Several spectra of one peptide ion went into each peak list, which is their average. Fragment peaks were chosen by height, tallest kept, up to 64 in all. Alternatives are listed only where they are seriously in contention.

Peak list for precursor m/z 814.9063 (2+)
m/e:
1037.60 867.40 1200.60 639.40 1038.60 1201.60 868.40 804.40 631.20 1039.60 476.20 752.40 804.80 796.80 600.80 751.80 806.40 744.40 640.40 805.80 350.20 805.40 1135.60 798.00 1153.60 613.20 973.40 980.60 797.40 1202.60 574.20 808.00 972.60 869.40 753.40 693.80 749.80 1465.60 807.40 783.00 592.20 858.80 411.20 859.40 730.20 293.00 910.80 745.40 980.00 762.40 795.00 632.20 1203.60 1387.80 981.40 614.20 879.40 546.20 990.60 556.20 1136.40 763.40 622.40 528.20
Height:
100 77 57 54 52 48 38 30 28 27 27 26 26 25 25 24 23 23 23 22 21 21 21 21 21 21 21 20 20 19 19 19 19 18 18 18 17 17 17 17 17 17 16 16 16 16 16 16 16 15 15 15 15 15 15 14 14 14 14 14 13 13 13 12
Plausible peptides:
1. ELGEYGLDIYTEVK, very high, 99%
Molecular formula: C74H113N15O26
Monoisotopic mass: 1627.7981 Da
Matched intensity: 55%
Bond coverage: 8 of 13
Stretches of unproven order: E1-L2, G3-E4, T11-K14
Marked peaks: {"y4+": 476.20, "y5+": 639.40, "y6+": 752.40, "y7+": 867.40, "y8+": 980.60, "y9+": 1037.60, "y10+": 1200.60, "y10++": 600.80, "y12++": 693.80, "b5+": 592.20, "b7+": 762.40, "b9+": 990.60, "b10+": 1153.60, "b4-H2O+": 411.20, "b5-H2O+": 574.20, "b6-H2O+": 631.20, "b7-H2O+": 744.40, "b8-H2O+": 859.40, "b9-H2O+": 972.60, "b10-H2O+": 1135.60, "b6-H2O+ isotope": 632.20, "y5+ isotope": 640.40, "y7+ isotope": 868.40, "y8+ isotope": 981.40, "y9+ isotope": 1038.60, "b10-H2O+ isotope": 1136.40, "y10+ isotope": 1201.60}

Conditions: The biological source of the sample is Danio rerio. Method used for fragmentation: CID. The fragment scans are low resolution (about ±0.5 m/z).